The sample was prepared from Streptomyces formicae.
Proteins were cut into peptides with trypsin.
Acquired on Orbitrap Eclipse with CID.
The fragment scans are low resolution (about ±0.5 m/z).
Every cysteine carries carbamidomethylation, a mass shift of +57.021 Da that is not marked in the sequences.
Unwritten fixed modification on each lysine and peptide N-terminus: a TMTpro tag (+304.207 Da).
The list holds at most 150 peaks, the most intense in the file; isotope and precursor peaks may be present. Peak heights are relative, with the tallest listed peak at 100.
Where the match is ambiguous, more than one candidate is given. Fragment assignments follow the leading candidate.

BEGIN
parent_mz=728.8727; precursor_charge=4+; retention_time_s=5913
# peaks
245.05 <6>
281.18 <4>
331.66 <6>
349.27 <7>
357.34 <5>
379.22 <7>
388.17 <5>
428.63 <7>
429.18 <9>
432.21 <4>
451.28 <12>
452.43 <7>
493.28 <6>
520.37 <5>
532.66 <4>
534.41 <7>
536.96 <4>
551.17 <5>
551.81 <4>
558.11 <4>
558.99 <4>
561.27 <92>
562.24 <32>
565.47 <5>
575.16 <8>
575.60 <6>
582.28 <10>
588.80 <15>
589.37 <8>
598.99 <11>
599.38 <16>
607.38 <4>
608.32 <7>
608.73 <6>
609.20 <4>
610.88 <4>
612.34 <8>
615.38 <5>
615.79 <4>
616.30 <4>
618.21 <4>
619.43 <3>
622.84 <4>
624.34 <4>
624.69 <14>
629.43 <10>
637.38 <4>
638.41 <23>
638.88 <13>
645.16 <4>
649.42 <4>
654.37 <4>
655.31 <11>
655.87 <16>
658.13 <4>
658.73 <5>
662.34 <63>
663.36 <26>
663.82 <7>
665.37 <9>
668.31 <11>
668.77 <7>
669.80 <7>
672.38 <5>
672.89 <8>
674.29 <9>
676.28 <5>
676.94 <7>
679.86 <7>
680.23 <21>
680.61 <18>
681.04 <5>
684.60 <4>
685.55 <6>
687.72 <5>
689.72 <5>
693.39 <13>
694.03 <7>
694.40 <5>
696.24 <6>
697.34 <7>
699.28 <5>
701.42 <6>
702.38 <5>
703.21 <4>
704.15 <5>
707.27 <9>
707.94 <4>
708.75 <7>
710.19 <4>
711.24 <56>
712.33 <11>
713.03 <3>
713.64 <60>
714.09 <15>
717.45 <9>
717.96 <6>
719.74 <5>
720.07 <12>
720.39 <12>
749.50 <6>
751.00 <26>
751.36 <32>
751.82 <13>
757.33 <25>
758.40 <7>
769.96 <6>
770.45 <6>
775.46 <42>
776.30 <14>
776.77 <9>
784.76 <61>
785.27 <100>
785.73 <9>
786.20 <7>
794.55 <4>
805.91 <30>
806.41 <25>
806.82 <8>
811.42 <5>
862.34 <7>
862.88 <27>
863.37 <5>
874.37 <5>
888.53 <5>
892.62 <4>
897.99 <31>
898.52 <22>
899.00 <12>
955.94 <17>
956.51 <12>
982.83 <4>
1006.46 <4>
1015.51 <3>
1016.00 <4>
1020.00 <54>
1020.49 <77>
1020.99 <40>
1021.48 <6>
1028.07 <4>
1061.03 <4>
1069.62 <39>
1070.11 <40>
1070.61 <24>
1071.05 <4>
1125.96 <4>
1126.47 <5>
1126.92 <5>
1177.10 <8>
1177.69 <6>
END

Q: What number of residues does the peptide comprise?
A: Residue count: 23.

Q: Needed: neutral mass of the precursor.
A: 2911.462 Da, which is the difference m/z − 1.00728 multiplied by 4.

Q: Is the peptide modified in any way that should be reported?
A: No, none.

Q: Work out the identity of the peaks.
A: y3 +SSR = 349.27 | y5 +PD = 561.27 | y6 +T = 662.34 | y7 +L = 775.46 | b4 = 785.27 | b11^2 = 805.91 | b12^2 +L = 862.88 | b14^2 +AD = 955.94 | b15^2 +E = 1020.49 | b16^2 +V = 1069.62 | b18^2 +LT = 1177.10 | y7-H2O or a4 = 757.33 | y16^2 or b13^2 = 897.99 | y5+i = 562.24 | y6+i = 663.36 | y7+i = 776.30

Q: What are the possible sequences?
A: FEFGFEGEHLILADEVLTPDSSR
Confidence in the match: 0.98

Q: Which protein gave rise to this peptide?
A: Phosphoribosylaminoimidazole-succinocarboxamide synthase (purC, A0A291QAU1), residues 209 to 231.

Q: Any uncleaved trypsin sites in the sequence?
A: None.